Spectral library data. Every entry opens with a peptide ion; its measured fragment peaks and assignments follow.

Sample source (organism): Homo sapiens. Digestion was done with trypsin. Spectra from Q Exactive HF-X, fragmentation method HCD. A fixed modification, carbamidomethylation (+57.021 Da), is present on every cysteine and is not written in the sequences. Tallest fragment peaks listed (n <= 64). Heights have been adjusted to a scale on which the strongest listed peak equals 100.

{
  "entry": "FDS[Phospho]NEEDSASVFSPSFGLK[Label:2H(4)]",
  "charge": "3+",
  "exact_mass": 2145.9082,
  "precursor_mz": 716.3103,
  "peaks": [[207.113, 8], [219.149, 4], [228.098, 8], [235.107, 9, "a2"], [263.102, 3, "b2"], [314.150, 3], [321.243, 10, "y3"], [326.701, 10, "y6^2+"], [389.181, 4, "PSFG internal"], [428.138, 3], [446.167, 4, "b4-H3PO4"], [468.312, 10, "y4"], [474.273, 4], [493.639, 3], [502.267, 4, "PSFGL internal"], [502.646, 4], [529.163, 3], [540.156, 3], [555.345, 8, "y5"], [557.185, 5], [561.302, 3], [563.673, 3], [571.287, 2], [572.678, 6], [575.209, 9, "b5-H3PO4"], [589.298, 3], [651.392, 6], [652.397, 60, "y6"], [672.206, 3], [673.187, 10, "b5"], [687.228, 4], [704.251, 12, "b6-H3PO4"], [721.417, 3, "y7-H2O"], [736.363, 3], [738.426, 5], [739.429, 55, "y7"], [741.425, 3], [784.253, 3], [801.263, 3], [802.240, 9], [819.277, 8, "b7-H3PO4"], [868.488, 7, "y8-H2O"], [871.277, 5], [885.492, 10], [886.497, 100, "y8"], [888.301, 8], [899.255, 3], [906.308, 8, "b8-H3PO4"], [917.257, 16, "b7"], [942.312, 4], [959.337, 5], [960.328, 5], [977.347, 5, "b9-H3PO4"], [985.567, 13, "y9"], [986.278, 11, "b8-H2O"], [1004.292, 6, "b8"], [1028.353, 5], [1046.370, 12], [1064.382, 4, "b10-H3PO4"], [1072.598, 18, "y10"], [1126.330, 4], [1144.349, 18, "b10-H2O"], [1146.383, 3], [1162.351, 3, "b10"]]
}
Confidence: 99%

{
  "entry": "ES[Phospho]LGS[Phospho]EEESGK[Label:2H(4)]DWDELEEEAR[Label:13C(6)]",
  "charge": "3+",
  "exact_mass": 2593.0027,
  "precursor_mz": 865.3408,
  "peaks": [[241.082, 14], [245.077, 16, "DE internal"], [246.182, 20], [252.177, 37, "y2"], [256.094, 14], [266.150, 67], [294.146, 21], [300.262, 23], [381.218, 23, "y3"], [420.189, 18], [500.920, 14], [510.261, 51, "y4"], [514.181, 15], [521.242, 19], [549.229, 46], [595.281, 14], [609.279, 33], [619.294, 15], [621.299, 14, "y5-H2O"], [635.268, 34], [639.305, 95, "y5"], [665.820, 29], [678.274, 35], [679.286, 16], [690.642, 20], [696.303, 22], [715.352, 37, "y11^2+"], [742.356, 14], [743.862, 19, "y12^2+"], [748.344, 24], [750.871, 39], [752.389, 63, "y6"], [787.374, 53, "y13^2+"], [788.021, 27], [800.411, 29], [807.320, 18], [842.886, 26, "y14-H2O^2+"], [847.391, 16], [851.893, 40, "y14^2+"], [863.417, 14, "y7-H2O"], [877.388, 19], [881.429, 66, "y7"], [907.397, 22], [916.413, 40, "y15^2+"], [944.366, 15], [945.366, 35], [971.935, 15, "y16-H2O^2+"], [978.455, 17, "y8-H2O"], [980.940, 14, "y16^2+"], [986.961, 40], [992.394, 22], [996.454, 81, "y8"], [1015.444, 30, "y17-H3PO4^2+"], [1022.490, 22], [1034.952, 17], [1043.959, 100, "y18-H3PO4^2+"], [1080.482, 15], [1149.007, 18], [1149.514, 33], [1182.540, 40, "y9"], [1198.508, 14], [1205.515, 16], [1297.564, 47, "y10"], [1298.551, 26]]
}
Confidence: 99%

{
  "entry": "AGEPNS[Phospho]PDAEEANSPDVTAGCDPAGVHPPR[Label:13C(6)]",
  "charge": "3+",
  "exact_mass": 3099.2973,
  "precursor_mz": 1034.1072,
  "peaks": [[212.103, 21, "PN internal"], [213.087, 10, "PD internal"], [258.107, 8, "b3"], [278.192, 9, "y2"], [281.124, 19], [357.234, 6, "y3-H2O"], [375.245, 100, "y3"], [379.102, 16, "PNS[Phospho] internal"], [395.191, 9], [418.745, 59, "y8^2+"], [462.246, 7, "PAGVH internal"], [505.174, 6], [512.303, 32, "y4"], [520.216, 5], [538.225, 19, "b6-H3PO4"], [584.787, 10, "y11^2+"], [591.180, 12, "PNS[Phospho]PD internal"], [604.242, 6], [620.300, 11, "y12^2+"], [668.396, 11, "y6"], [670.823, 13, "y13^2+"], [720.364, 10, "y14^2+"], [739.432, 6, "y7"], [791.261, 6], [816.318, 8], [822.352, 9], [826.404, 31, "y16^2+"], [836.483, 88, "y8"], [845.382, 11], [869.927, 11, "y17^2+"], [915.760, 14], [916.079, 26], [916.400, 16], [926.936, 8, "y18^2+"], [927.438, 10, "y18^2+ iso1"], [942.405, 8], [942.728, 13], [948.411, 42, "y27^3+"], [951.507, 9, "y9"], [962.461, 18, "y19^2+"], [962.946, 11], [996.103, 6], [1017.975, 6, "y20-H2O^2+"], [1026.975, 15, "y20^2+"], [1082.495, 6, "y21-H2O^2+"], [1091.499, 12, "y21^2+"], [1111.536, 13, "y10"], [1127.026, 19, "y22^2+"], [1128.001, 11], [1168.562, 45, "y11"], [1224.546, 8, "y24-NH3^2+"], [1233.057, 41, "y24^2+"], [1234.540, 11], [1239.599, 29, "y12"], [1248.439, 5, "b12"], [1267.555, 8, "y25-H3PO4^2+"], [1268.074, 14], [1277.566, 7], [1325.102, 7], [1340.642, 35, "y13"], [1373.620, 7], [1439.712, 9, "y14"], [1554.725, 6, "y15"], [1651.806, 14, "y16"]]
}
Confidence: 99%

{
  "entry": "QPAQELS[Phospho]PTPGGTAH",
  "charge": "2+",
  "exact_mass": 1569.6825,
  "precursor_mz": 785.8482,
  "peaks": [[200.103, 26, "AQ internal"], [208.108, 12, "b2-H2O"], [209.092, 6, "b2-NH3"], [210.671, 6], [227.115, 19, "y2"], [252.133, 6], [252.180, 5], [258.108, 8, "QE internal"], [295.140, 6], [297.156, 25, "b3"], [312.119, 11], [328.161, 8, "y3"], [329.146, 17, "AQE internal"], [345.233, 7], [366.176, 8], [375.245, 13], [380.193, 9], [384.188, 9, "PGGTA internal"], [385.186, 6, "y4"], [408.187, 23, "b4-NH3"], [442.208, 6, "y5"], [521.250, 10, "y6-H2O"], [536.246, 7, "b5-H2O"], [537.231, 38, "b5-NH3"], [539.257, 100, "y6"], [539.351, 5], [562.294, 6], [611.283, 15], [640.307, 8, "y7"], [649.325, 7, "b6-H2O"], [650.298, 6], [660.271, 9], [688.402, 20], [718.357, 18], [718.847, 10], [719.348, 31, "y8-H2O"], [719.835, 8], [724.313, 6], [727.853, 47], [728.354, 49], [736.365, 6, "b7-H3PO4"], [736.853, 19, "parent-H3PO4^2+"], [737.355, 68, "y8"], [737.846, 12], [756.411, 5], [768.418, 7], [776.843, 15, "parent-H2O^2+"], [777.343, 17, "parent-NH3^2+"], [788.377, 8], [806.380, 23, "y9-H3PO4"], [816.385, 9], [834.374, 6], [899.427, 9], [900.414, 6], [904.359, 9, "y9"], [916.444, 9], [917.441, 10], [919.463, 35, "y10-H3PO4"], [996.419, 11], [1017.457, 5, "y10"], [1030.493, 6], [1048.511, 11, "y11-H3PO4"], [1247.607, 8, "y13-H3PO4"], [1299.640, 11]]
}
Confidence: 99%

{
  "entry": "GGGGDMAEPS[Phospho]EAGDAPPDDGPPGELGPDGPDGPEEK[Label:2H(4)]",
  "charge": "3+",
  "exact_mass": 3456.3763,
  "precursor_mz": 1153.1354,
  "peaks": [[265.118, 10], [283.140, 18], [293.112, 14], [326.109, 8, "b5-H2O"], [425.167, 22, "PPDD internal"], [455.153, 11], [482.188, 12, "PPDDG internal"], [506.277, 9, "y4"], [539.209, 11, "PDGPDG internal"], [546.197, 8, "b7"], [563.298, 48, "y5"], [609.278, 16], [610.247, 14], [637.187, 14, "PS[Phospho]EAGD internal"], [651.821, 8], [657.223, 19], [665.821, 19], [675.241, 30, "b8"], [715.355, 22], [750.873, 26], [775.380, 11, "y7"], [797.880, 33, "y16^2+"], [800.411, 10], [832.398, 56, "y8"], [862.359, 16], [892.110, 8], [924.772, 14], [929.449, 7], [947.439, 8], [970.358, 8, "b11-H3PO4"], [975.444, 12], [986.967, 8], [1018.816, 18], [1029.463, 17, "y21-H2O^2+"], [1032.465, 11], [1037.962, 12], [1038.472, 100, "y21^2+"], [1041.390, 9, "b12-H3PO4"], [1044.480, 25, "y10"], [1101.500, 53, "y11"], [1121.531, 14], [1121.785, 14], [1214.588, 24, "y12"], [1244.549, 19], [1266.470, 13], [1284.482, 27, "b15-H3PO4"], [1337.663, 22], [1343.619, 9, "y13"], [1382.452, 17, "b15"], [1386.655, 27], [1387.136, 23], [1387.618, 8], [1392.590, 9], [1400.653, 9, "y14"], [1478.723, 7], [1497.701, 18, "y15"], [1513.658, 14], [1514.640, 11], [1527.714, 11], [1594.757, 8, "y16"], [1595.769, 9, "y16 iso1"], [1651.773, 19, "y17"], [1763.679, 8], [2075.954, 8]]
}
Confidence: 99%